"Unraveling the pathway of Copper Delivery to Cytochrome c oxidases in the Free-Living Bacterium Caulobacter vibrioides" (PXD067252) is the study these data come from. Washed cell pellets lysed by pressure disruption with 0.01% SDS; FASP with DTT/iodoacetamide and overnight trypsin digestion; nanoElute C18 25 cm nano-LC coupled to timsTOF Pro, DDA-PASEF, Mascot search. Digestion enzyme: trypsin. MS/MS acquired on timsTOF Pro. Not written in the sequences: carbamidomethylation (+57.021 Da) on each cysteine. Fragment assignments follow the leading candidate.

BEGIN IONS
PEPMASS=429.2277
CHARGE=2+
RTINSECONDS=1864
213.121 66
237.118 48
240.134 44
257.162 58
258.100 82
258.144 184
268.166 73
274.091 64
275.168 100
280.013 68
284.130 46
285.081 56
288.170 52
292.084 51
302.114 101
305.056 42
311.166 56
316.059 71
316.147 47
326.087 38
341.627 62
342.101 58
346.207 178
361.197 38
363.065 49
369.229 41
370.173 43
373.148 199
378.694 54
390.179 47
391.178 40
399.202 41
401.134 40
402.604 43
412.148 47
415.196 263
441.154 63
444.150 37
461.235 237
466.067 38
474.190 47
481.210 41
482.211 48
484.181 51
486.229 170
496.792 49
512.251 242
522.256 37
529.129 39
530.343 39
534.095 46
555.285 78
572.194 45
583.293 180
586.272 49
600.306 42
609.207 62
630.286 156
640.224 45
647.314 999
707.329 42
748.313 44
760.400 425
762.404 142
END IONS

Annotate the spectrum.
275.168 y_2, 346.207 y_3, 461.235 y_4, 647.314 y_5, 760.400 y_6, 512.251 b_4, 583.293 b_5, 257.162 y_2-H2O, 258.144 y_2-NH3, 630.286 y_5-NH3, 369.229 a_3, 302.114 int. WD, 373.148 int. WDA, 415.196 int. LWD

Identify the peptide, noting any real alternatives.
PLWDAQK, 0.99

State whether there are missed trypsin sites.
No, none.

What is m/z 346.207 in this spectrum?
You are looking at y_3 at m/z 346.207, which corresponds to the last 3 residues (AQK), charge 1+.

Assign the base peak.
The ion y_5 gives the peak at m/z 647.314; it corresponds to the last 5 residues (WDAQK), charge 1+.